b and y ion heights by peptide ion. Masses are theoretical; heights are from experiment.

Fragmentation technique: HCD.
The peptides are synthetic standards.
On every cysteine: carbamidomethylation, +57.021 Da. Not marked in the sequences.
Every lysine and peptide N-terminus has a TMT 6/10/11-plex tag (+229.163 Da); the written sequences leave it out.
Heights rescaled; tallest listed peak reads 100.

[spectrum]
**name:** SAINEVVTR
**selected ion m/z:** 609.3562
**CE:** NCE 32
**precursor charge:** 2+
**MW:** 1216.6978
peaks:
175.119(73) [y1];
276.167(9) [y2];
317.202(26) [b1];
375.235(7) [y3];
388.239(24) [b2];
474.303(49) [y4];
501.323(25) [b3];
603.346(5) [y5];
615.366(25) [b4];
717.389(21) [y6];
744.409(100) [b5];
830.473(18) [y7];
843.477(68) [b6];
901.510(26) [y8];
942.546(41) [b7];
1043.593(24) [b8]

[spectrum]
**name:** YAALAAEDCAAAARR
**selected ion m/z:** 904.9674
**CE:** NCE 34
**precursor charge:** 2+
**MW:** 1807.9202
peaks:
175.119(100) [y1];
331.220(11) [y2];
393.234(49) [b1];
464.271(41) [b2];
535.308(59) [b3];
615.369(4) [y6];
648.392(45) [b4];
719.429(33) [b5];
775.399(27) [y7];
790.466(16) [b6];
817.912(11) [b14++];
890.426(7) [y8];
919.509(12) [b7];
1034.536(31) [b8];
1090.506(4) [y10];
1194.566(8) [b9];
1265.603(6) [b10];
1336.641(8) [b11];
1407.678(7) [b12];
1416.701(5) [y14];
1478.715(10) [b13];
1634.816(19) [b14]

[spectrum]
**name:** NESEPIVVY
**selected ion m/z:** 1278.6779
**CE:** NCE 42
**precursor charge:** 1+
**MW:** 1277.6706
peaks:
182.081(2) [y1];
281.150(1) [y2];
344.213(59) [b1];
473.256(100) [b2];
560.288(72) [b3];
689.330(60) [b4];
786.383(42) [b5];
899.467(10) [b6]

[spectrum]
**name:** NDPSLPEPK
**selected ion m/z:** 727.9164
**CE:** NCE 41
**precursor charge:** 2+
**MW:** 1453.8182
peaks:
344.213(18) [b1];
376.276(11) [y1];
459.240(94) [b2];
473.328(100) [y2];
556.293(3) [b3];
602.371(4) [y3];
643.325(21) [b4];
699.424(45) [y4];
756.409(20) [b5];
812.508(5) [y5];
853.462(1) [b6];
982.504(9) [b7];
996.593(18) [y7]

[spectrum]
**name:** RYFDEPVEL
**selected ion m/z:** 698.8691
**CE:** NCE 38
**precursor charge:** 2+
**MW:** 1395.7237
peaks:
132.102(6) [y1];
261.145(2) [y2];
386.271(3) [b1];
406.219(100) [b4++];
470.740(33) [b5++];
519.266(70) [b6++];
549.335(1) [b2];
568.801(23) [b7++];
633.322(24) [b8++];
696.403(2) [b3];
811.430(24) [b4];
940.473(13) [b5];
1037.525(1) [b6];
1136.594(4) [b7];
1265.636(1) [b8]

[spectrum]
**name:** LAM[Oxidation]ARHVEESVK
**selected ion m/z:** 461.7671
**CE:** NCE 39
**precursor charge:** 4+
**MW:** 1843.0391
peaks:
238.176(1) [y2++];
309.180(5) [b6+++];
342.202(2) [b7+++];
343.254(5) [b1];
376.276(100) [y1];
385.216(5) [b8+++];
394.736(24) [b5++];
414.291(6) [b2];
428.231(3) [b9+++];
463.266(48) [b6++];
475.344(23) [y2];
512.800(14) [b7++];
562.376(18) [y3];
577.321(13) [b8++];
632.364(2) [b4];
641.842(12) [b9++];
685.358(4) [b10++];
691.419(9) [y4];
788.465(3) [b5];
820.461(1) [y5]

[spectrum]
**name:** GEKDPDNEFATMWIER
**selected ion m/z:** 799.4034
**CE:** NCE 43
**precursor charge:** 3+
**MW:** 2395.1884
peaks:
175.119(59) [y1];
287.192(14) [b1];
304.162(7) [y2];
387.250(5) [b3++];
416.234(15) [b2];
417.246(8) [y3];
444.763(100) [b4++];
493.290(2) [b5++];
550.803(30) [b6++];
603.325(7) [y4];
607.825(11) [b7++];
672.346(21) [b8++];
745.880(8) [b9++];
781.399(7) [b10++];
831.922(2) [b11++];
835.413(4) [y6];
888.519(6) [b4];
906.450(5) [y7];
1053.519(5) [y8];
1182.561(1) [y9];
1296.604(7) [y10];
1508.684(5) [y12]

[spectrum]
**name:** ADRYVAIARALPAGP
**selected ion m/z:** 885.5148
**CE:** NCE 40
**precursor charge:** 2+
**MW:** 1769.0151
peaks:
116.071(29) [y1];
173.092(82) [y2];
244.129(44) [y3];
301.207(25) [b1];
341.182(100) [y4];
416.234(62) [b2];
433.266(9) [y9++];
454.266(12) [y5];
509.798(19) [b7++];
545.316(18) [b8++];
572.335(21) [b3];
623.367(47) [b9++];
658.885(18) [b10++];
677.901(65) [y13++];
681.404(4) [y7];
715.427(12) [b11++];
735.399(7) [b4];
752.441(10) [y8];
763.954(6) [b12++];
827.983(19) [b14++];
834.467(6) [b5];
865.525(7) [y9];
905.504(9) [b6];
936.562(26) [y10];
1018.588(10) [b7];
1035.631(21) [y11];
1089.625(12) [b8];
1198.694(29) [y12];
1354.795(6) [y13]